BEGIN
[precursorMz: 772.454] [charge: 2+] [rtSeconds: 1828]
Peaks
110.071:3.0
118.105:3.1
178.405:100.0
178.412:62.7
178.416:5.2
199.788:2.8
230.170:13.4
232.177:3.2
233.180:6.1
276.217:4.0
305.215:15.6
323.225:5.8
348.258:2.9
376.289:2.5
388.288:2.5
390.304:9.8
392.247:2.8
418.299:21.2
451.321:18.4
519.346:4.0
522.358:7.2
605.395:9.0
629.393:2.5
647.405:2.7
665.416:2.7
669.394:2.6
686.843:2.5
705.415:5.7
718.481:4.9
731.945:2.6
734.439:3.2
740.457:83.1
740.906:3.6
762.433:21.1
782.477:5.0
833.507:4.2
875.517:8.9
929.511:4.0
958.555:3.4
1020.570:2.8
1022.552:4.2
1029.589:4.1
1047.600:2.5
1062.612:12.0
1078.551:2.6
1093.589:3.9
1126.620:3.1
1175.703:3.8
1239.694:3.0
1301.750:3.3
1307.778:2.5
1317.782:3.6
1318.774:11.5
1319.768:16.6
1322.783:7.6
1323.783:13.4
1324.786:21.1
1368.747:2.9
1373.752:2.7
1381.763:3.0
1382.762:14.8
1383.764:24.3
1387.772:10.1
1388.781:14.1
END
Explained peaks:
451.321	y1+ +K[+304.2071]
522.358	y2+ +A
669.394	y3+ +M[+15.9949]
782.477	y4+ +L
1126.620	y7+ +TQD
418.299	b1+ +[+304.2071]-I
519.346	b2+ +T
647.405	b3+ +Q
762.433	b4+ +D
875.517	b5+ +L
1022.552	b6+ +M[+15.9949]
1093.589	b7+ +A
605.395	y3-CH4SO+
718.481	y4-CH4SO+
833.507	y5-CH4SO+
1062.612	y7-CH4SO+
629.393	b3-H2O+
958.555	b6-CH4SO+
1029.589	b7-CH4SO+
390.304	a1+
734.439	a4+
740.457	p-CH4SO++
305.215	cleaved tag
Match: [+304.2071]-ITQDLM[+15.9949]AK[+304.2071] - 99%
Modifications: a TMTpro tag on the N-terminus, oxidation on M6 and a TMTpro tag on K8; Chemical formula: C55[13C]14H120N12[15N]4O20S; Calculated mass: 1542.8937 Da; Explained intensity: 38%; Cleavages seen: 7 of 7; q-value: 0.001; Protein: Splicing factor, suppressor of white-apricot homolog (SFSWAP, Q12872); Protein's organism: Homo sapiens; Stretches of unproven order: none

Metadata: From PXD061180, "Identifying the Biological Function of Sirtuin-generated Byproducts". The sample under study is from Homo sapiens. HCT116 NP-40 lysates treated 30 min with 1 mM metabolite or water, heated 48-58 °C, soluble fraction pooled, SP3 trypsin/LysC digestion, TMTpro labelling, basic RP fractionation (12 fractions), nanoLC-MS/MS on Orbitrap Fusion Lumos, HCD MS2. Proteins were cut into peptides with trypsin. Spectra were acquired by HCD fragmentation; the instrument was Orbitrap Fusion Lumos.